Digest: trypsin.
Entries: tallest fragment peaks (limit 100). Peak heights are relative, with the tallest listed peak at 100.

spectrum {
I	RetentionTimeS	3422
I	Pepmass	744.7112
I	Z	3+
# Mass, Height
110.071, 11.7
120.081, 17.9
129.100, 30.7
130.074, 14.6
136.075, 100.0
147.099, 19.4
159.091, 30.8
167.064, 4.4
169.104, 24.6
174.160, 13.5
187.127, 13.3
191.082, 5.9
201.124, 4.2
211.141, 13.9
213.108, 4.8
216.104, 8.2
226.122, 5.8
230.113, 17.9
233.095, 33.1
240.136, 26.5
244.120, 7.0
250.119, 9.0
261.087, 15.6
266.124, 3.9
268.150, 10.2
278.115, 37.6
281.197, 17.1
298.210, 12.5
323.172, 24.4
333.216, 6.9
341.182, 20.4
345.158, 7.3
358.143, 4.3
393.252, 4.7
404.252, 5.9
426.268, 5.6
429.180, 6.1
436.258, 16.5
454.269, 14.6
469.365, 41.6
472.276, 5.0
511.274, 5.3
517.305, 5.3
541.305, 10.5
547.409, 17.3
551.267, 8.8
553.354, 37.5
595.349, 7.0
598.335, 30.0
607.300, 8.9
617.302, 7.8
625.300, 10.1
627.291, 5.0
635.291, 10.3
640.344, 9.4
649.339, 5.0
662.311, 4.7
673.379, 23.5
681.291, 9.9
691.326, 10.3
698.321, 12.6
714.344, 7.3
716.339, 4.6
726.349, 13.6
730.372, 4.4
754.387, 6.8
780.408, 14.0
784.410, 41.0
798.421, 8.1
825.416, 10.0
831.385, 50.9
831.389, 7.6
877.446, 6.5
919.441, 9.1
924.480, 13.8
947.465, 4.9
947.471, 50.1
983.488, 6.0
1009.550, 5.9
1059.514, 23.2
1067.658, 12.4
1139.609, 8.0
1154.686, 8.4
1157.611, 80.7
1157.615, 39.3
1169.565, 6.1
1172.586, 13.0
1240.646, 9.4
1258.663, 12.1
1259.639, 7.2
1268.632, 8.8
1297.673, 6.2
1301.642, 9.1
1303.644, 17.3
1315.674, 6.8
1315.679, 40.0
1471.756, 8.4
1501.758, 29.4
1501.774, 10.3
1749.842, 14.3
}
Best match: YNPAATIWGTPLYWGHAVSK
ID confidence: secure, 99%
PTMs: none
Formula: C107H150N26O27
Mass error: -2.1 ppm
Cleavages seen: 12 of 19
Stretches of unproven order: Y1-N2, P3-I7, V18-K20
Fragment ions:
110.071: H immonium
136.075: Y immonium
159.091: W immonium
240.136: internal PAA
250.119: a2
261.087: b2-NH3
266.124: internal GHA
278.115: b2
333.216: y3
341.182: internal PAAT
345.158: internal WGT
358.143: b3-NH3
404.252: y4
429.180: b4-NH3
454.269: internal PAATI
541.305: y5
598.335: y6
640.344: internal PAATIW
649.339: y12-H2O++
714.344: b7-NH3
784.410: y7
947.471: y8
1139.609: y10-H2O
1157.611: y10
1172.586: b11
1240.646: y11-H2O
1258.663: y11
1268.632: b12-NH3
1297.673: y12-H2O
1315.679: y12
1501.758: y13